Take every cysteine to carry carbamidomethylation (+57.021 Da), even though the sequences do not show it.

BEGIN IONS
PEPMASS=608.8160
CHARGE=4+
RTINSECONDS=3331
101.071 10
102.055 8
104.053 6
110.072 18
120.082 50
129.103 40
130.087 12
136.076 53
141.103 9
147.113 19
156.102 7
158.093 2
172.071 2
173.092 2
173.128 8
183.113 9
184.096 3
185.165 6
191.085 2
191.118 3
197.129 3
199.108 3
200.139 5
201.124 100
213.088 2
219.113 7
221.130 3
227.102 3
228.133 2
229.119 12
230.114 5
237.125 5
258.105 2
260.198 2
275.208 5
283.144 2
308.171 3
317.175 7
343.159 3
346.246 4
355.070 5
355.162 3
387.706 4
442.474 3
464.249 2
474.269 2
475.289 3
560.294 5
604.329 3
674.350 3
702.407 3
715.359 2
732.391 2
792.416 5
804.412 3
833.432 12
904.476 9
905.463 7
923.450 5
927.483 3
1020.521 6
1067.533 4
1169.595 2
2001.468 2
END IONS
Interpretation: DLFAVHHLSMLTYATQEEAKK
Assignment confidence: almost certain, 99%
Other contenders: nothing close
Formula: C109H170N28O33S | Share of listed intensity explained: 74% | Bonds covered: 11 of 20 | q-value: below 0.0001 | Precursor neutral mass: 2431.235 Da
Fragment matches:
* 101.071 = imm Q
* 102.055 = imm E
* 104.053 = imm M
* 110.072 = imm H
* 120.082 = imm F
* 129.103 = y1-H2O+
* 130.087 = y1-NH3+
* 136.076 = imm Y
* 147.113 = y1+
* 173.092 = AT internal
* 191.118 = FA-CO internal
* 200.139 = AK internal
* 201.124 = a2+
* 219.113 = FA internal
* 229.119 = b2+
* 230.114 = TQ internal
* 275.208 = y2+
* 308.171 = AVH internal
* 346.246 = y3+
* 475.289 = y4+
* 604.329 = y5+
* 674.350 = b12-H2O++
* 715.359 = y6-NH3+
* 732.391 = y6+
* 833.432 = y7+
* 904.476 = y8+
* 1020.521 = b9+
* 1067.533 = y9+

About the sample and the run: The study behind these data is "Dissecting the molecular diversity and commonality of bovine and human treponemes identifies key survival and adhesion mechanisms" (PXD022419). Recorded for this sample: material: cell pellet. Proteins were cut into peptides with trypsin. Source instrument: Q Exactive.